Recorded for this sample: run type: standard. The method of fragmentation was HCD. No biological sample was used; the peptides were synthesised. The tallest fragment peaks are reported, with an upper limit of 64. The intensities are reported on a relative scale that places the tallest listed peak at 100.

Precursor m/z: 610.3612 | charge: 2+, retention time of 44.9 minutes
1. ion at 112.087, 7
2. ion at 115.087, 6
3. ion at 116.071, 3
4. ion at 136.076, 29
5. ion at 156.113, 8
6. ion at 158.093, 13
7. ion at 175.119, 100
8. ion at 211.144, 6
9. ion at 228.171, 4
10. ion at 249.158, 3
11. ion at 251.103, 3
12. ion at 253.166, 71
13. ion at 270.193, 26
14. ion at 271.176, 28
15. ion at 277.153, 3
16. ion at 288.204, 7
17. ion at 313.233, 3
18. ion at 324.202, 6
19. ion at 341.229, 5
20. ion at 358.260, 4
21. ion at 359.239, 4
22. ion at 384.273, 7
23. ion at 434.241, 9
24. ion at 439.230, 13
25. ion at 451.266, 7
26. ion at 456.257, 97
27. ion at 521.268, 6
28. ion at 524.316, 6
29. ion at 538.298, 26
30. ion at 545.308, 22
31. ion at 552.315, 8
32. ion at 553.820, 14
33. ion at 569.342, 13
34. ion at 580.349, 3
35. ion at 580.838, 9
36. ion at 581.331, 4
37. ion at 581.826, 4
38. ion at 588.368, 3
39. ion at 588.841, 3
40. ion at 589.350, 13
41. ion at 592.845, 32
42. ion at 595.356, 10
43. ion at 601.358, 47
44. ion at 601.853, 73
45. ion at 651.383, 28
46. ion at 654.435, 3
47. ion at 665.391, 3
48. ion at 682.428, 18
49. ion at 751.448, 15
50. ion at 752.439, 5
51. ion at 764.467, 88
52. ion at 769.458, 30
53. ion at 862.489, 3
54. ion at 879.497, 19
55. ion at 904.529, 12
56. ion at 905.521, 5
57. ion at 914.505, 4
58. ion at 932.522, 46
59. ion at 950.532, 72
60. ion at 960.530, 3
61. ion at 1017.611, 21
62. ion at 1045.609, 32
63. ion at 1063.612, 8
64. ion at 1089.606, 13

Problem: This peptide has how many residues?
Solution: The peptide has 10 residues.

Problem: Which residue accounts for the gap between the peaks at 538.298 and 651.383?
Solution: The peaks are 113.085 apart, matching leucine or isoleucine (L/I) with residue mass 113.084.

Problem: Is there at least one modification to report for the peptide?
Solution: No, none to report.

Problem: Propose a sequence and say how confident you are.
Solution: LRADLLSYLR
Estimated confidence: very high

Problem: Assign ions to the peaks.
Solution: 112.087 (imm(R-NH3)); 136.076 (imm(Y)); 158.093 (y1-NH3); 175.119 (y1); 249.158 (int YL-CO); 251.103 (int SY); 253.166 (b2-NH3); 270.193 (b2); 271.176 (y2-NH3); 277.153 (int YL); 288.204 (y2); 313.233 (a3); 324.202 (b3-NH3); 341.229 (b3); 434.241 (y3-NH3); 439.230 (b4-NH3); 451.266 (y3); 456.257 (b4); 521.268 (y4-NH3); 538.298 (y4); 545.308 (y9-NH3^2+); 552.315 (b5-NH3); 553.820 (y9^2+); 569.342 (b5); 601.358 (p-H2O^2+); 601.853 (p-NH3^2+); 651.383 (y5); 654.435 (a6); 682.428 (b6); 751.448 (b7-H2O); 752.439 (b7-NH3); 764.467 (y6); 769.458 (b7); 879.497 (y7); 904.529 (a8); 914.505 (b8-H2O); 932.522 (b8); 950.532 (y8); 1017.611 (a9); 1045.609 (b9); 1089.606 (y9-NH3)

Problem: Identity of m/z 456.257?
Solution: Ion: b4. m/z: 456.257. Corresponds to the first 4 residues (LRAD), charge 1+.

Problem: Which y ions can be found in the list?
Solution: y1, y2, y3, y4, y5, y6, y7, y8 and y9.